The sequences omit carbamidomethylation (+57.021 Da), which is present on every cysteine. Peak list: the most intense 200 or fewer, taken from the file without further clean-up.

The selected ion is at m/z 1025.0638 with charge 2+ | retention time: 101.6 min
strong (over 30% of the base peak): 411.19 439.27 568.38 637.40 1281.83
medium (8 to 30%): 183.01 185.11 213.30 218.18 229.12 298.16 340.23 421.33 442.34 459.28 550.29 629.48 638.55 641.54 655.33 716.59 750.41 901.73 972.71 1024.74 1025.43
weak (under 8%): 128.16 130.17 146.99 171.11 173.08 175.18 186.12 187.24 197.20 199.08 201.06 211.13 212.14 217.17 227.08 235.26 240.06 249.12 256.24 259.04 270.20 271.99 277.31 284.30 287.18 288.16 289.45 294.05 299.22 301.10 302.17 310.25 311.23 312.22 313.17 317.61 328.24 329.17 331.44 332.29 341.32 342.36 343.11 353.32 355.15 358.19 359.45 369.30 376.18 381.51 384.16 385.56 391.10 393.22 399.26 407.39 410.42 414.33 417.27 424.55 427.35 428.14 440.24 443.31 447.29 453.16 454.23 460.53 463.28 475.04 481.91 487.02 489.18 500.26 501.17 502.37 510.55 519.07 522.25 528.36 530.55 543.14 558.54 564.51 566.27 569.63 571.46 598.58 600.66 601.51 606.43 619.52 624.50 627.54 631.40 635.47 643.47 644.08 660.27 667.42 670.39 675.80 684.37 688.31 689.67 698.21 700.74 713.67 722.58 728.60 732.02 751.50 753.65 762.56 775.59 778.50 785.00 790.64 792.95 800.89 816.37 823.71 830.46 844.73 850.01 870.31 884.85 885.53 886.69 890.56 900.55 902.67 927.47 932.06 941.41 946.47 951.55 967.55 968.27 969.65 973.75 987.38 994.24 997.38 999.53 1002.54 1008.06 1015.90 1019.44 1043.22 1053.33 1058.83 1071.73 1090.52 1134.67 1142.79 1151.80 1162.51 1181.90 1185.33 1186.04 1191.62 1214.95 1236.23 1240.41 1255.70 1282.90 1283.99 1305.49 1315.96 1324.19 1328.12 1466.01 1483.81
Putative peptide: [-17.0265]-QVEVESLPIVAGQSAVQIAK [secure]
Mods: cyclisation to pyroglutamate on the N-terminus
Molecular formula: C91H153N23O30
Precursor mass error: -1.1 ppm
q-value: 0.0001
Species: Methylorubrum extorquens
Neutral mass: 2048.113 Da
Order taken from the database: Q1-V2, P8-I9, G12-Q13, Q17-I18, A19-K20
Fragment annotation: 218.18 y2, 459.28 y4, 558.54 y5, 629.48 y6, 716.59 y7, 901.73 y9, 972.71 y10, 1071.73 y11, 1281.83 y13, 641.54 y13^2+, 211.13 b2, 340.23 b3, 439.27 b4, 568.38 b5, 655.33 b6, 130.17 y1-NH3, 442.34 y4-NH3, 421.33 b4-H2O, 550.29 b5-H2O, 637.40 b6-H2O, 750.41 b7-H2O, 312.22 a3, 440.24 b4 M+1, 443.31 y4-NH3 M+1, 638.55 b6-H2O M+1, 902.67 y9 M+1, 973.75 y10 M+1, 1282.90 y13 M+1

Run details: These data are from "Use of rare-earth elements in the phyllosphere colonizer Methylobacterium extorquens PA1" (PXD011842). Taxon: Methylorubrum extorquens PA1. Experimental condition: strain: PA1; material: bacterial cells. Proteins were proteolysed with trypsin. Which instrument and fragmentation? Orbitrap Fusion and HCD. Expect fragment mass errors of up to 0.5 m/z.